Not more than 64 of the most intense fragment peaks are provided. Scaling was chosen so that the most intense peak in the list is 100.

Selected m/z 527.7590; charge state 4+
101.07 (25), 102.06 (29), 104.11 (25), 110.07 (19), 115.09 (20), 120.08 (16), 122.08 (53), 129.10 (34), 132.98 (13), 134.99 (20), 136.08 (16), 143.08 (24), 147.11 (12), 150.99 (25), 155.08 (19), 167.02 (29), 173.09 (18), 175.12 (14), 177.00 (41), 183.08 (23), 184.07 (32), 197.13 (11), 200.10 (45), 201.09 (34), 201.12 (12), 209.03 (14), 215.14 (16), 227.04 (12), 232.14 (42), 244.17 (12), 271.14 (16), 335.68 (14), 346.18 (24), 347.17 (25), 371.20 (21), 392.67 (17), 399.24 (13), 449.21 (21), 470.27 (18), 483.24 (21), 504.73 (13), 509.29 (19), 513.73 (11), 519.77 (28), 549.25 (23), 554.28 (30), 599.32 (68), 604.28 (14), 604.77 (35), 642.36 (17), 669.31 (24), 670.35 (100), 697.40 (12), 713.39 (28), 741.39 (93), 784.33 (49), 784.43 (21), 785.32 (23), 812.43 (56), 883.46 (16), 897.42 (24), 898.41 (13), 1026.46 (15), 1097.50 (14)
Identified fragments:
175.12 y1
232.14 y2
346.18 y3
483.24 y4
554.28 y5
669.31 y6
784.33 y7
392.67 y7^2
897.42 y8
449.21 y8^2
1026.46 y9
513.73 y9^2
1097.50 y10
549.25 y10^2
399.24 b3
470.27 b4
599.32 b5
670.35 b6
335.68 b6^2
741.39 b7
371.20 b7^2
812.43 b8
883.46 b9
504.73 y9-18^2
604.28 y11-18^2
604.77 y11-17^2
642.36 a6
713.39 a7
784.43 a8
115.09 int. AA-28
143.08 int. AA
173.09 int. EA-28
183.08 int. EA-18
200.10 int. AQ
201.09 int. EA
271.14 int. AAQ
101.07 immonium Q
102.06 immonium E
110.07 immonium H
Best hit: RLEAEAAAAQAEIDDAHNGR
Conf.: very high, 99%
Elemental formula: C85H138N30O33; Mass error: +1.2 ppm; Matched intensity: 68%; Bonds covered: 17 of 19; Measured neutral mass: 2107.007 Da

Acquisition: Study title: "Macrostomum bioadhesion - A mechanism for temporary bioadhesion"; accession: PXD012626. In terms of species, the sample is from Macrostomum lignano. Experimental condition: strain: DV1. Digestion: trypsin. Run on Q Exactive, fragmented with HCD.